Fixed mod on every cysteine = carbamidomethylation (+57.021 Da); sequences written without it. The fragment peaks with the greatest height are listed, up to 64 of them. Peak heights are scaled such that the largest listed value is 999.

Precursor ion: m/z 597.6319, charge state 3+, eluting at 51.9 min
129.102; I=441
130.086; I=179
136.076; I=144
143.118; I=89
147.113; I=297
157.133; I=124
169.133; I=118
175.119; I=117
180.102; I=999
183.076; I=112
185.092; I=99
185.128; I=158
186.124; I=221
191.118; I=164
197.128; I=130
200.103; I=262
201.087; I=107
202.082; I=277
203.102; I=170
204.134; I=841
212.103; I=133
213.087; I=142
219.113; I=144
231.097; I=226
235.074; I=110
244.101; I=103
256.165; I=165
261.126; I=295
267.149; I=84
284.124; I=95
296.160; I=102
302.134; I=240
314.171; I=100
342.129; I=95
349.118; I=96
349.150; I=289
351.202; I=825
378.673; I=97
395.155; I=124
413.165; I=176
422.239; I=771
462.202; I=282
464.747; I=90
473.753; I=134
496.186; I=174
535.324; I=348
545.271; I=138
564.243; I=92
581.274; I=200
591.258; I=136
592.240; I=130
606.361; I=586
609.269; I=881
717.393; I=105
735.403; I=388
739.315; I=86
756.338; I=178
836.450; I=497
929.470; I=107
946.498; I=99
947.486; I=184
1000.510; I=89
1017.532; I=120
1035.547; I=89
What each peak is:
- 147.113: y1
- 204.134: y2
- 351.202: y3
- 422.239: y4
- 535.324: y5
- 606.361: y6
- 735.403: y7
- 836.450: y8
- 1035.547: y10
- 261.126: b2
- 462.202: b4
- 609.269: b5
- 756.338: b6
- 129.102: y1-H2O
- 130.086: y1-NH3
- 186.124: y2-H2O
- 717.393: y7-H2O
- 946.498: y9-H2O
- 947.486: y9-NH3
- 473.753: y9-H2O 2+
- 1017.532: y10-H2O
- 197.128: b2-CH4SO
- 545.271: b5-CH4SO
- 591.258: b5-H2O
- 592.240: b5-NH3
- 739.315: b6-NH3
- 581.274: a5
- 157.133: internal-AL-CO
- 183.076: internal-EA-H2O
- 185.128: internal-AL
- 191.118: internal-FA-CO
- 200.103: internal-AQ
- 201.087: internal-EA
- 202.082: internal-SN
- 203.102: internal-TE-CO
- 213.087: internal-TE-H2O
- 219.113: internal-FA
- 231.097: internal-TE
- 235.074: internal-M[Oxidation]S
- 256.165: internal-ALA
- 284.124: internal-TEA-H2O
- 296.160: internal-EAL-H2O
- 302.134: internal-TEA
- 314.171: internal-EAL
- 349.118: internal-M[Oxidation]SN
- 349.150: internal-SNF
- 496.186: internal-M[Oxidation]SNF
Sequence: LM[Oxidation]SNFFAQTEALAFGK (confidence 99%)
PTMs: oxidation on M2; Monoisotopic mass: 1789.8709 Da; Intensity explained: 81%; Protein's organism: Aliivibrio salmonicida; Neutral mass: 1789.874 Da; Residues the ladder does not order: L1-M2, S3-N4, A7-Q8

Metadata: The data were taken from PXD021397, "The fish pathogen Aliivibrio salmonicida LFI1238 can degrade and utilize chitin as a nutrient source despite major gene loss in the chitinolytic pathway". The sample was taken from Aliivibrio salmonicida LFI1238. Recorded for this sample: strain: LFI1238; medium: minimal medium with 1% beta-chitin as sole carbon source; time: mid-exponential phase. For digestion, trypsin was used. The peptide ions were fragmented by HCD; the mass spectrometer was Q Exactive.